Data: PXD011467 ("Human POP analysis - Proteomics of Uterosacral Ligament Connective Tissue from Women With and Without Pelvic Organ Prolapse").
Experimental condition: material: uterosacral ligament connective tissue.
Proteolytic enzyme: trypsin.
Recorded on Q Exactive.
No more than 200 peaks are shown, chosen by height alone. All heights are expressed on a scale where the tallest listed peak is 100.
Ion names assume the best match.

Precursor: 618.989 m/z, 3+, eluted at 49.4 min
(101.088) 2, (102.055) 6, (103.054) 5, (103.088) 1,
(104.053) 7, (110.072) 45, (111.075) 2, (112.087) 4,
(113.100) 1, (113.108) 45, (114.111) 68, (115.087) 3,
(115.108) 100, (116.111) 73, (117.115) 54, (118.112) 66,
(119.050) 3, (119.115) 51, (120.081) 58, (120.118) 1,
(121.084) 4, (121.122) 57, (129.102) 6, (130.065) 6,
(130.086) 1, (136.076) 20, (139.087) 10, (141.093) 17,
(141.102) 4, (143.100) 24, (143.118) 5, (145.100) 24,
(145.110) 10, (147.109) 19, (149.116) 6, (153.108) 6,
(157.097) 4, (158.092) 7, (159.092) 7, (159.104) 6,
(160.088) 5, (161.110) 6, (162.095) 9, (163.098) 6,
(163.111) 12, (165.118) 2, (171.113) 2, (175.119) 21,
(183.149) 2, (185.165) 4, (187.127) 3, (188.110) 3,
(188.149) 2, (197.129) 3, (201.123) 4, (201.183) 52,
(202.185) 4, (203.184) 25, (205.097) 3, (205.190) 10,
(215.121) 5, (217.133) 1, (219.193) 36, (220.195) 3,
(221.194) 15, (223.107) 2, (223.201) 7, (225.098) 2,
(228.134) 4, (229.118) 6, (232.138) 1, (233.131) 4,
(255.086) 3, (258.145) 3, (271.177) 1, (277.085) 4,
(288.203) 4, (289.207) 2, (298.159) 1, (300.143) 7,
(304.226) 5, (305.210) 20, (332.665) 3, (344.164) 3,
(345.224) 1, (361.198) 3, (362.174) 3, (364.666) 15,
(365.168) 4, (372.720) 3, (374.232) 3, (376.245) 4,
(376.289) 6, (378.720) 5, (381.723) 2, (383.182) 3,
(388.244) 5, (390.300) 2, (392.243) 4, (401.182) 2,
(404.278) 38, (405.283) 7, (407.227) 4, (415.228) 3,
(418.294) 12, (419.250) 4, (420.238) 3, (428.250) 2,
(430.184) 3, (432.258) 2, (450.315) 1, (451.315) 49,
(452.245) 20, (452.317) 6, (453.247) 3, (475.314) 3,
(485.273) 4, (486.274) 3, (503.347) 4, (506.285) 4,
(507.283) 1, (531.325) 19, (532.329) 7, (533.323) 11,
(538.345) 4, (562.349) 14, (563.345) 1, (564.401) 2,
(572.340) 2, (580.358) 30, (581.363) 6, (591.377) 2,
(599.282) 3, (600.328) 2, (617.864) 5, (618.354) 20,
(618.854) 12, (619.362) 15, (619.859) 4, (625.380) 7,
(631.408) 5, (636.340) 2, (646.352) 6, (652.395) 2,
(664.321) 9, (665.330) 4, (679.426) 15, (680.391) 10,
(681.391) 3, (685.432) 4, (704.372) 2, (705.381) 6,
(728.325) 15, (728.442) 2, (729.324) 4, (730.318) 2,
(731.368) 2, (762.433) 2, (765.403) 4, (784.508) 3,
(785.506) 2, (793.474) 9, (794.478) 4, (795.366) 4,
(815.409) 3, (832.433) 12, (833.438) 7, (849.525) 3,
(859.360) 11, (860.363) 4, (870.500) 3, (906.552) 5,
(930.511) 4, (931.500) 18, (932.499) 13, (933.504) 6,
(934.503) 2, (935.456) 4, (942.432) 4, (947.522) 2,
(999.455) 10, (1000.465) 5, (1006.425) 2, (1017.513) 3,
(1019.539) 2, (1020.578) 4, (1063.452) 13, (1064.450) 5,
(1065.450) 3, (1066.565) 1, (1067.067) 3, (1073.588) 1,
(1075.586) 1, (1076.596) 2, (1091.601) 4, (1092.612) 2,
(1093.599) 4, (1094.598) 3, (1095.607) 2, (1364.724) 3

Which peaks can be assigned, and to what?
  451.315 y1
  580.358 y2
  679.426 y3
  849.525 y5
  452.245 b1
  599.282 b2
  728.325 b3
  859.360 b4
  1006.425 b5
  1063.452 b6
  562.349 y2-H2O
  388.244 y4-NH3²⁺
  664.321 b3-CH4SO
  795.366 b4-CH4SO
  942.432 b5-CH4SO
  999.455 b6-CH4SO
  102.055 imm E
  104.053 imm M
  305.210 tag ion
  113.108 reporter
  114.111 reporter
  115.108 reporter
  116.111 reporter
  117.115 reporter
  118.112 reporter
  119.115 reporter
  120.118 reporter
  121.122 reporter
  452.317 y1 iso1
  453.247 b1 iso1
  581.363 y2 iso1
  665.330 b3-CH4SO iso1
  729.324 b3 iso1
  860.363 b4 iso1
  1000.465 b6-CH4SO iso1
  1064.450 b6 iso1
  1065.450 b6 iso2

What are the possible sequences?
(itraq8)-M(ox)M(ox)EMFGLVEK(itraq8) (0.99)

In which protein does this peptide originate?
Collagen alpha-1(XIV) chain (COL14A1, Q05707), residues 1232 to 1241.

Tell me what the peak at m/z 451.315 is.
m/z: 451.315 | Ion: y1 | Description: the last residue (K), charge 1+

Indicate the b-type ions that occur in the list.
b1, b2, b3, b4, b5 and b6.